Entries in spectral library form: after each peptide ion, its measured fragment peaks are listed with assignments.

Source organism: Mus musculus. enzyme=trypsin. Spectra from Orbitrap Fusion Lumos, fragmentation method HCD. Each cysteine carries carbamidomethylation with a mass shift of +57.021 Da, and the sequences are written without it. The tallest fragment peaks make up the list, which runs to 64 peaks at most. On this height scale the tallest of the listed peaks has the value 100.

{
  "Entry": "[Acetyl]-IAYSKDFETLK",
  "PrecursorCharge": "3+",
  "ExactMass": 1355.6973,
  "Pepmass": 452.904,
  "data": [[120.08, 10, "Imm-F"], [128.11, 100, "a(1)"], [129.10, 57, "y(1)-H2O"], [130.09, 27, "y(1)-NH3"], [136.07, 62, "Imm-Y"], [141.06, 8], [147.11, 31, "y(1)"], [153.14, 10], [159.08, 10], [171.15, 8], [181.13, 6], [183.15, 7], [187.07, 8], [187.14, 6], [199.14, 36, "a(2)"], [207.11, 39, "AY-CO internal"], [209.13, 8, "b(2)-H2O"], [216.13, 17, "SK internal"], [223.11, 11, "YS-CO internal"], [226.12, 6], [227.14, 32, "b(2)"], [231.11, 7], [235.11, 20, "AY internal"], [249.12, 7, "FE-CO internal"], [249.16, 6], [251.10, 5, "YS internal"], [260.20, 18, "y(2)"], [263.10, 8, "DF internal"], [277.12, 8, "FE internal"], [277.15, 8], [283.14, 7], [294.18, 16], [331.16, 7, "SKD internal"], [351.20, 19], [361.24, 23, "y(3)"], [392.14, 7, "DFE internal"], [432.23, 7, "y(7)-NH3++"], [440.74, 13, "y(7)++"], [441.25, 15], [472.27, 8, "y(4)-H2O"], [475.18, 10], [475.25, 8, "y(8)-H2O++"], [484.26, 20, "y(8)++"], [490.28, 17, "y(4)"], [493.19, 10, "DFET internal"], [494.22, 7, "YSKD internal"], [500.28, 6], [565.26, 8], [565.79, 20, "y(9)++"], [589.26, 7], [601.31, 11, "y(10)++"], [604.31, 18], [607.27, 7], [637.35, 31, "y(5)"], [690.30, 6], [708.32, 7], [717.39, 10], [734.37, 11, "y(6)-H2O"], [752.38, 66, "y(6)"], [770.33, 5], [821.40, 7], [880.47, 22, "y(7)"], [949.49, 6, "y(8)-H2O"], [967.50, 48, "y(8)"]]
}
Probability correct: 85%

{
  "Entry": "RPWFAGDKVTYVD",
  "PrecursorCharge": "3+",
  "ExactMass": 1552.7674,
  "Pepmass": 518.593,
  "data": [[134.04, 52, "y(1)"], [136.07, 66, "Imm-Y"], [147.11, 13], [149.70, 13], [175.12, 16], [183.15, 15], [199.11, 13], [213.09, 20], [215.14, 14], [226.12, 18], [227.10, 15], [233.11, 25, "y(2)"], [235.14, 11], [237.12, 38, "TY-CO internal"], [247.14, 14], [249.16, 13], [254.16, 31, "b(2)"], [261.12, 15], [265.12, 13, "TY internal"], [279.13, 25], [377.18, 20], [440.24, 21, "b(3)"], [470.27, 10], [487.21, 16], [515.28, 14], [520.27, 61, "b(9)-H2O++"], [529.28, 31, "b(9)++"], [538.77, 12], [543.75, 23], [552.27, 14], [559.31, 13, "a(4)"], [561.28, 14], [565.81, 20], [570.80, 24, "b(10)-H2O++"], [579.80, 22, "b(10)++"], [587.31, 37, "b(4)"], [589.60, 12], [594.28, 16], [596.81, 19], [600.28, 16], [602.80, 16], [625.80, 12], [626.63, 13], [629.82, 11], [632.30, 30], [632.97, 14], [638.33, 18], [638.83, 22], [647.34, 40], [652.33, 16, "b(11)-H2O++"], [652.83, 22, "b(11)-H2O++ M+1"], [658.34, 36, "b(5)"], [661.34, 15, "b(11)++"], [715.36, 11, "b(6)"], [821.44, 14], [830.39, 100, "b(7)"], [847.41, 65], [874.89, 14], [883.90, 13], [958.48, 37, "b(8)"], [975.51, 14], [1029.55, 18, "a(9)"], [1041.52, 11], [1057.55, 23, "b(9)"]]
}
Probability correct: 99%

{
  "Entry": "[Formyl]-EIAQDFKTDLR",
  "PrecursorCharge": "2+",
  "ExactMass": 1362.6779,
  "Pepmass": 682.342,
  "data": [[124.78, 6], [134.76, 6], [143.67, 6], [148.06, 13], [167.03, 6], [169.50, 7], [172.55, 7], [175.12, 17, "y(1)"], [177.36, 7], [180.74, 7], [214.14, 7], [244.16, 25], [250.45, 9], [271.13, 60, "b(2)"], [287.88, 8], [288.20, 100, "y(2)"], [303.46, 8], [315.13, 16, "AQD internal"], [334.50, 8], [342.16, 33, "b(3)"], [361.23, 8], [380.24, 8], [437.70, 9], [451.92, 9], [502.76, 18, "y(8)-H2O++"], [503.26, 11, "y(8)-NH3++"], [504.27, 15, "y(4)"], [547.28, 27, "y(9)++"], [552.26, 11], [568.17, 13], [577.30, 13], [603.82, 10, "y(10)++"], [632.37, 25, "y(5)"], [674.33, 12], [774.34, 9], [779.44, 32, "y(6)"], [825.63, 8], [894.46, 52, "y(7)"], [1001.45, 21], [1005.51, 19], [1022.52, 34, "y(8)"], [1058.47, 11, "b(9)-H2O"], [1076.49, 28, "b(9)"], [1084.49, 18], [1093.55, 37, "y(9)"], [1102.49, 33], [1134.51, 11]]
}
Probability correct: 90%